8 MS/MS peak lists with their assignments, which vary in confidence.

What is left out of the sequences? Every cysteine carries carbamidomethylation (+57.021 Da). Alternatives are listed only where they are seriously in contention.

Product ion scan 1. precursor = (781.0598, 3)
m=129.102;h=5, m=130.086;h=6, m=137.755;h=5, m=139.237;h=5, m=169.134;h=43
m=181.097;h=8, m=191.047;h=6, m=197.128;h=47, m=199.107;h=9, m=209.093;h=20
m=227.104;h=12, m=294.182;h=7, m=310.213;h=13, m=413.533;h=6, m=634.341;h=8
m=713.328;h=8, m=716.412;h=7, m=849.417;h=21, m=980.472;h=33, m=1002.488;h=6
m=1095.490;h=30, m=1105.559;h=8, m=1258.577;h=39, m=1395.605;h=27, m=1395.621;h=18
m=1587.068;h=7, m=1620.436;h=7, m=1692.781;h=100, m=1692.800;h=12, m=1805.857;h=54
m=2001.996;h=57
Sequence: EPIPVLPTVHYN(deam)MGGTPTNFR, secure
Labelled peaks:
m=129.102;h=5 (n/a), m=130.086;h=6 (n/a), m=137.755;h=5 (n/a), m=139.237;h=5 (n/a), m=169.134;h=43 (int. PV-CO)
m=181.097;h=8 (n/a), m=191.047;h=6 (n/a), m=197.128;h=47 (int. PV), m=199.107;h=9 (a2), m=209.093;h=20 (b2-H2O)
m=227.104;h=12 (b2), m=294.182;h=7 (n/a), m=310.213;h=13 (int. IPV), m=413.533;h=6 (n/a), m=634.341;h=8 (y5)
m=713.328;h=8 (int. PTVHYN(deam)), m=716.412;h=7 (n/a), m=849.417;h=21 (y8), m=980.472;h=33 (y9), m=1002.488;h=6 (n/a)
m=1095.490;h=30 (y10), m=1105.559;h=8 (n/a), m=1258.577;h=39 (y11), m=1395.605;h=27 (y12), m=1395.621;h=18 (n/a)
m=1587.068;h=7 (n/a), m=1620.436;h=7 (n/a), m=1692.781;h=100 (y15), m=1692.800;h=12 (n/a), m=1805.857;h=54 (y16)
m=2001.996;h=57 (y18)

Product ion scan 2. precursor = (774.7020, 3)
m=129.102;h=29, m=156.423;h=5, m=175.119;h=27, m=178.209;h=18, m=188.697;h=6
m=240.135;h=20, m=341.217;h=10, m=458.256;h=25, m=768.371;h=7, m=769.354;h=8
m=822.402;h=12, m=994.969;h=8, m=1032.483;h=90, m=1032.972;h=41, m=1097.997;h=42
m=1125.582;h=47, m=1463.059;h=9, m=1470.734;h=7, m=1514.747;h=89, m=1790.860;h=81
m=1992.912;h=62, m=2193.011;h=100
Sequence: KEASDFEPYEPDRVAEPWR via the M+1 peak, secure
Labelled peaks:
m=129.102;h=29 (n/a), m=156.423;h=5 (n/a), m=175.119;h=27 (y1), m=178.209;h=18 (n/a), m=188.697;h=6 (n/a)
m=240.135;h=20 (b2-H2O), m=341.217;h=10 (n/a), m=458.256;h=25 (y3), m=768.371;h=7 (precursor-H2O^3), m=769.354;h=8 (n/a)
m=822.402;h=12 (y13^2), m=994.969;h=8 (n/a), m=1032.483;h=90 (y17^2), m=1032.972;h=41 (n/a), m=1097.997;h=42 (n/a)
m=1125.582;h=47 (y9), m=1463.059;h=9 (n/a), m=1470.734;h=7 (n/a), m=1514.747;h=89 (y12), m=1790.860;h=81 (y14)
m=1992.912;h=62 (y16), m=2193.011;h=100 (y18)

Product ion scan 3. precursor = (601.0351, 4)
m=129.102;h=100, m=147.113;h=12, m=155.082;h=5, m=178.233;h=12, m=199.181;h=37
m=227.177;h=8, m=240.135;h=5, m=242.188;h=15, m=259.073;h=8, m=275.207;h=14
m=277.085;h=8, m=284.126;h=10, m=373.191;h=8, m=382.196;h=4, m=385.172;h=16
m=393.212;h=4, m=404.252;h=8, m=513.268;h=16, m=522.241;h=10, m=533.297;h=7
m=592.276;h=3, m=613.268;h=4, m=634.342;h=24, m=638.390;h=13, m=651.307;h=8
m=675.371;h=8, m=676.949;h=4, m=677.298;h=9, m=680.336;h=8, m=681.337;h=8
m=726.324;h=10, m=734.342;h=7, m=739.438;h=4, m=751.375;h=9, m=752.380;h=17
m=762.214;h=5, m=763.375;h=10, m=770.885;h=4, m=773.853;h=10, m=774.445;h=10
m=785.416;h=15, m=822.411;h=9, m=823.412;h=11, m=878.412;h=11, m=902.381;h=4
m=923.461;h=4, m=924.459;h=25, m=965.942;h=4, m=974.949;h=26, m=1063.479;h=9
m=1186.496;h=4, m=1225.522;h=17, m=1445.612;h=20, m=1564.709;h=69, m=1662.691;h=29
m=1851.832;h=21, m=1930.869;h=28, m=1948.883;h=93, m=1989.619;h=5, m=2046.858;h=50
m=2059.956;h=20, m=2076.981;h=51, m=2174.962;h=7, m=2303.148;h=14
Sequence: LLKPGETPNKYS(ph)DDETEEKK, probable
Labelled peaks:
m=129.102;h=100 (y1-H2O), m=147.113;h=12 (y1), m=155.082;h=5 (int. PG), m=178.233;h=12 (n/a), m=199.181;h=37 (a2)
m=227.177;h=8 (b2), m=240.135;h=5 (n/a), m=242.188;h=15 (int. LK), m=259.073;h=8 (n/a), m=275.207;h=14 (y2)
m=277.085;h=8 (n/a), m=284.126;h=10 (int. PGE), m=373.191;h=8 (y6-H2O^2), m=382.196;h=4 (y6^2), m=385.172;h=16 (int. PGET)
m=393.212;h=4 (n/a), m=404.252;h=8 (y3), m=513.268;h=16 (n/a), m=522.241;h=10 (n/a), m=533.297;h=7 (y4)
m=592.276;h=3 (n/a), m=613.268;h=4 (y10-H3PO4^2), m=634.342;h=24 (y5), m=638.390;h=13 (b6), m=651.307;h=8 (n/a)
m=675.371;h=8 (n/a), m=676.949;h=4 (n/a), m=677.298;h=9 (n/a), m=680.336;h=8 (n/a), m=681.337;h=8 (n/a)
m=726.324;h=10 (n/a), m=734.342;h=7 (y12-H3PO4^2), m=739.438;h=4 (b7), m=751.375;h=9 (n/a), m=752.380;h=17 (n/a)
m=762.214;h=5 (n/a), m=763.375;h=10 (n/a), m=770.885;h=4 (b14-H3PO4^2), m=773.853;h=10 (n/a), m=774.445;h=10 (n/a)
m=785.416;h=15 (n/a), m=822.411;h=9 (n/a), m=823.412;h=11 (n/a), m=878.412;h=11 (y7), m=902.381;h=4 (n/a)
m=923.461;h=4 (n/a), m=924.459;h=25 (n/a), m=965.942;h=4 (n/a), m=974.949;h=26 (y17-H3PO4^2), m=1063.479;h=9 (n/a)
m=1186.496;h=4 (n/a), m=1225.522;h=17 (y10-H3PO4), m=1445.612;h=20 (n/a), m=1564.709;h=69 (y13-H3PO4), m=1662.691;h=29 (y13)
m=1851.832;h=21 (n/a), m=1930.869;h=28 (n/a), m=1948.883;h=93 (y17-H3PO4), m=1989.619;h=5 (n/a), m=2046.858;h=50 (y17)
m=2059.956;h=20 (n/a), m=2076.981;h=51 (y18-H3PO4), m=2174.962;h=7 (y18), m=2303.148;h=14 (n/a)

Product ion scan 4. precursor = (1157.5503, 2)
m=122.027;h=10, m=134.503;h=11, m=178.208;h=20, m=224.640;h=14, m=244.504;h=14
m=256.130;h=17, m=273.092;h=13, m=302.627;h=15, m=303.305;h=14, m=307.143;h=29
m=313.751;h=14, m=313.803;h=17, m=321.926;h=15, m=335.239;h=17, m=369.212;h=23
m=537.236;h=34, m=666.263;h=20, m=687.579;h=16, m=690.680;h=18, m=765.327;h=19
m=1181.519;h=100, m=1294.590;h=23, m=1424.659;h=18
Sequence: VLSSVFQEEISNTNVETECK via the M+1 peak, probable
Labelled peaks:
m=122.027;h=10 (n/a), m=134.503;h=11 (n/a), m=178.208;h=20 (n/a), m=224.640;h=14 (n/a), m=244.504;h=14 (n/a)
m=256.130;h=17 (n/a), m=273.092;h=13 (n/a), m=302.627;h=15 (n/a), m=303.305;h=14 (n/a), m=307.143;h=29 (y2)
m=313.751;h=14 (n/a), m=313.803;h=17 (n/a), m=321.926;h=15 (n/a), m=335.239;h=17 (n/a), m=369.212;h=23 (b4-H2O)
m=537.236;h=34 (y4), m=666.263;h=20 (y5), m=687.579;h=16 (n/a), m=690.680;h=18 (n/a), m=765.327;h=19 (n/a)
m=1181.519;h=100 (y10), m=1294.590;h=23 (y11), m=1424.659;h=18 (n/a)

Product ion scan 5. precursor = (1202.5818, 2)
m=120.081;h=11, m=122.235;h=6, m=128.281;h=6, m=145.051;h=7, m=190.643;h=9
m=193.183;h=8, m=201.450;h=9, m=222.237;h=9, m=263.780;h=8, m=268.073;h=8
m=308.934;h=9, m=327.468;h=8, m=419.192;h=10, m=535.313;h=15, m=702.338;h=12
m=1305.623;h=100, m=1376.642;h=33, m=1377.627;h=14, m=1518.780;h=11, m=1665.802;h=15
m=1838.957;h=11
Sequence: STFTTSIFAAAPDDETNVSLTSK via the M+1 peak, uncertain
Labelled peaks:
m=120.081;h=11 (imm(F)), m=122.235;h=6 (n/a), m=128.281;h=6 (n/a), m=145.051;h=7 (n/a), m=190.643;h=9 (n/a)
m=193.183;h=8 (n/a), m=201.450;h=9 (n/a), m=222.237;h=9 (n/a), m=263.780;h=8 (n/a), m=268.073;h=8 (n/a)
m=308.934;h=9 (n/a), m=327.468;h=8 (n/a), m=419.192;h=10 (b4-H2O), m=535.313;h=15 (y5), m=702.338;h=12 (n/a)
m=1305.623;h=100 (y12), m=1376.642;h=33 (y13), m=1377.627;h=14 (n/a), m=1518.780;h=11 (n/a), m=1665.802;h=15 (y16)
m=1838.957;h=11 (n/a)

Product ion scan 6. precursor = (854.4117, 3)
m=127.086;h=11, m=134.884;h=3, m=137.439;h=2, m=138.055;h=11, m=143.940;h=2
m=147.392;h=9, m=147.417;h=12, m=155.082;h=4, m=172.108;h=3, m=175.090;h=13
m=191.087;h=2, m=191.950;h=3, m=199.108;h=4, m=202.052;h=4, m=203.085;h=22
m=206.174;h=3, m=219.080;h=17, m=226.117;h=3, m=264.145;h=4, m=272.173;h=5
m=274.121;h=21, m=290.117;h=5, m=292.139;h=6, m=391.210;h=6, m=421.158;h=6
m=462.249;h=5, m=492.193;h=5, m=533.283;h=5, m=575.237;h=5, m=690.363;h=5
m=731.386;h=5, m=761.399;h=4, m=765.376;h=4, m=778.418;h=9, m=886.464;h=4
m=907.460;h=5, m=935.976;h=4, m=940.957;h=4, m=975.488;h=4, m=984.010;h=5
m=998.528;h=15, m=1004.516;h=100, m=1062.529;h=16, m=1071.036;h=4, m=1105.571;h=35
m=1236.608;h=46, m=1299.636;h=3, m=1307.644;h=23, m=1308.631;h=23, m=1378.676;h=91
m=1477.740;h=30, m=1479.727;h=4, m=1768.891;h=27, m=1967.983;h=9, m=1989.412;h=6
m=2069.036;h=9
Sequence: AM(ox)AMATPTPGHVAAMTPEQLQAYR via the M+2 peak, favoured or AMAM(ox)ATPTPGHVAAMTPEQLQAYR via the M+2 peak, outside chance
Same sequence; the site is what is uncertain.
Labelled peaks under the best match:
m=127.086;h=11 (n/a), m=134.884;h=3 (n/a), m=137.439;h=2 (n/a), m=138.055;h=11 (n/a), m=143.940;h=2 (n/a)
m=147.392;h=9 (n/a), m=147.417;h=12 (n/a), m=155.082;h=4 (b2-CH4SO), m=172.108;h=3 (n/a), m=175.090;h=13 (int. AM-CO)
m=191.087;h=2 (a2), m=191.950;h=3 (n/a), m=199.108;h=4 (int. TP), m=202.052;h=4 (n/a), m=203.085;h=22 (int. AM)
m=206.174;h=3 (n/a), m=219.080;h=17 (b2), m=226.117;h=3 (b3-CH4SO), m=264.145;h=4 (n/a), m=272.173;h=5 (n/a)
m=274.121;h=21 (int. AMA), m=290.117;h=5 (b3), m=292.139;h=6 (int. PGH), m=391.210;h=6 (y3-H2O), m=421.158;h=6 (b4)
m=462.249;h=5 (int. PGHVA), m=492.193;h=5 (b5), m=533.283;h=5 (int. PGHVAA), m=575.237;h=5 (b6-H2O), m=690.363;h=5 (n/a)
m=731.386;h=5 (n/a), m=761.399;h=4 (y6-NH3), m=765.376;h=4 (n/a), m=778.418;h=9 (y6), m=886.464;h=4 (n/a)
m=907.460;h=5 (y7), m=935.976;h=4 (n/a), m=940.957;h=4 (n/a), m=975.488;h=4 (y18-NH3^2), m=984.010;h=5 (y18^2)
m=998.528;h=15 (n/a), m=1004.516;h=100 (y8), m=1062.529;h=16 (n/a), m=1071.036;h=4 (n/a), m=1105.571;h=35 (y9)
m=1236.608;h=46 (y10), m=1299.636;h=3 (n/a), m=1307.644;h=23 (y11), m=1308.631;h=23 (n/a), m=1378.676;h=91 (y12)
m=1477.740;h=30 (y13), m=1479.727;h=4 (n/a), m=1768.891;h=27 (y16), m=1967.983;h=9 (n/a), m=1989.412;h=6 (n/a)
m=2069.036;h=9 (n/a)

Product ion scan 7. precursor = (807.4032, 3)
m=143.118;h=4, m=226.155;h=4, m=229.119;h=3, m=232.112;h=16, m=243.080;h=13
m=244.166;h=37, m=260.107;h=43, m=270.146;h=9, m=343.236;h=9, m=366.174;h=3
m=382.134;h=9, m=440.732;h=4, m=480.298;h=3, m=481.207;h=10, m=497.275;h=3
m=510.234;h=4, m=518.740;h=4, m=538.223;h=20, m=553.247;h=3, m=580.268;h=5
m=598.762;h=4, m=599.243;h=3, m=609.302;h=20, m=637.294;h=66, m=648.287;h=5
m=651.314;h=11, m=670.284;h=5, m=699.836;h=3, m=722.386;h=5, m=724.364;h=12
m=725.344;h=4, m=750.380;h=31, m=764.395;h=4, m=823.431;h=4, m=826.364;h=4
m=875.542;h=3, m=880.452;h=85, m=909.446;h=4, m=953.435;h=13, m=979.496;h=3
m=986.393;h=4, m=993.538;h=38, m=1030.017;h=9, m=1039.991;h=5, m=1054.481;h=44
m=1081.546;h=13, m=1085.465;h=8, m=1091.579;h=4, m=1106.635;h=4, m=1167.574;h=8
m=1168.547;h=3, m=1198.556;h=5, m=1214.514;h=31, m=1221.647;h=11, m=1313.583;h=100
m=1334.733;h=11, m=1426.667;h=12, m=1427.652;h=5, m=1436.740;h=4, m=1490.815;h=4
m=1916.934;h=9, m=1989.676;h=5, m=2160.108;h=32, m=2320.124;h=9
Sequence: VCTTDGSHAGVLDIIGVDEHVPK via the M+1 peak, secure
Labelled peaks:
m=143.118;h=4 (n/a), m=226.155;h=4 (y2-H2O), m=229.119;h=3 (int. LD), m=232.112;h=16 (a2), m=243.080;h=13 (n/a)
m=244.166;h=37 (y2), m=260.107;h=43 (b2), m=270.146;h=9 (n/a), m=343.236;h=9 (y3), m=366.174;h=3 (n/a)
m=382.134;h=9 (int. DEH), m=440.732;h=4 (y8^2), m=480.298;h=3 (y4), m=481.207;h=10 (int. VDEH), m=497.275;h=3 (y9^2)
m=510.234;h=4 (n/a), m=518.740;h=4 (n/a), m=538.223;h=20 (n/a), m=553.247;h=3 (n/a), m=580.268;h=5 (n/a)
m=598.762;h=4 (n/a), m=599.243;h=3 (n/a), m=609.302;h=20 (n/a), m=637.294;h=66 (n/a), m=648.287;h=5 (b13-H2O^2)
m=651.314;h=11 (n/a), m=670.284;h=5 (n/a), m=699.836;h=3 (n/a), m=722.386;h=5 (n/a), m=724.364;h=12 (y6)
m=725.344;h=4 (n/a), m=750.380;h=31 (n/a), m=764.395;h=4 (n/a), m=823.431;h=4 (y7), m=826.364;h=4 (n/a)
m=875.542;h=3 (n/a), m=880.452;h=85 (y8), m=909.446;h=4 (n/a), m=953.435;h=13 (n/a), m=979.496;h=3 (y19^2)
m=986.393;h=4 (b10), m=993.538;h=38 (y9), m=1030.017;h=9 (y20^2), m=1039.991;h=5 (n/a), m=1054.481;h=44 (n/a)
m=1081.546;h=13 (n/a), m=1085.465;h=8 (b11), m=1091.579;h=4 (n/a), m=1106.635;h=4 (y10), m=1167.574;h=8 (n/a)
m=1168.547;h=3 (n/a), m=1198.556;h=5 (b12), m=1214.514;h=31 (n/a), m=1221.647;h=11 (y11), m=1313.583;h=100 (b13)
m=1334.733;h=11 (y12), m=1426.667;h=12 (b14), m=1427.652;h=5 (n/a), m=1436.740;h=4 (n/a), m=1490.815;h=4 (y14)
m=1916.934;h=9 (n/a), m=1989.676;h=5 (n/a), m=2160.108;h=32 (y21), m=2320.124;h=9 (y22)

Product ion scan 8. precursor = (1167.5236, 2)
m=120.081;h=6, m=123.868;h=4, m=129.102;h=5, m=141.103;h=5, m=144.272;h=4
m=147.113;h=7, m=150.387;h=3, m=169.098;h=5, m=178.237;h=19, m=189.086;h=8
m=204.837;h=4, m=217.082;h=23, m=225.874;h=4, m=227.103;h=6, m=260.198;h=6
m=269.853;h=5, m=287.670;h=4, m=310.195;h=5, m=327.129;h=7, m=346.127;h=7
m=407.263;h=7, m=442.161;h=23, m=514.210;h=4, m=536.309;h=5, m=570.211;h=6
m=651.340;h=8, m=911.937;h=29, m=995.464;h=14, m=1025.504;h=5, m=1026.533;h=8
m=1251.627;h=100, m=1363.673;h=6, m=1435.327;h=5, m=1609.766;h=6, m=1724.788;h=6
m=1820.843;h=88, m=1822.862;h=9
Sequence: SEEPAPNN(deam)DQPEFNLDEFLK, uncertain or SEEPAPNNDQ(deam)PEFNLDEFLK, outside chance or SEEPAPN(deam)NDQPEFNLDEFLK, outside chance
Labelled peaks under the best match:
m=120.081;h=6 (imm(F)), m=123.868;h=4 (n/a), m=129.102;h=5 (y1-H2O), m=141.103;h=5 (int. PA-CO), m=144.272;h=4 (n/a)
m=147.113;h=7 (y1), m=150.387;h=3 (n/a), m=169.098;h=5 (int. PA), m=178.237;h=19 (n/a), m=189.086;h=8 (a2)
m=204.837;h=4 (n/a), m=217.082;h=23 (b2), m=225.874;h=4 (n/a), m=227.103;h=6 (int. EP), m=260.198;h=6 (y2)
m=269.853;h=5 (n/a), m=287.670;h=4 (n/a), m=310.195;h=5 (n/a), m=327.129;h=7 (int. PNN(deam)), m=346.127;h=7 (b3)
m=407.263;h=7 (y3), m=442.161;h=23 (int. PNN(deam)D), m=514.210;h=4 (b5), m=536.309;h=5 (y4), m=570.211;h=6 (n/a)
m=651.340;h=8 (y5), m=911.937;h=29 (n/a), m=995.464;h=14 (n/a), m=1025.504;h=5 (n/a), m=1026.533;h=8 (n/a)
m=1251.627;h=100 (y10), m=1363.673;h=6 (n/a), m=1435.327;h=5 (n/a), m=1609.766;h=6 (y13), m=1724.788;h=6 (n/a)
m=1820.843;h=88 (y15), m=1822.862;h=9 (n/a)

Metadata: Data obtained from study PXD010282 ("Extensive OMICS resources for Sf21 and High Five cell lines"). The study's record names Spodoptera frugiperda and Trichoplusia ni. The digest was prepared with trypsin. These are deconvoluted peaks, so an ion of higher charge, the precursor included, can appear at its 1+ m/z.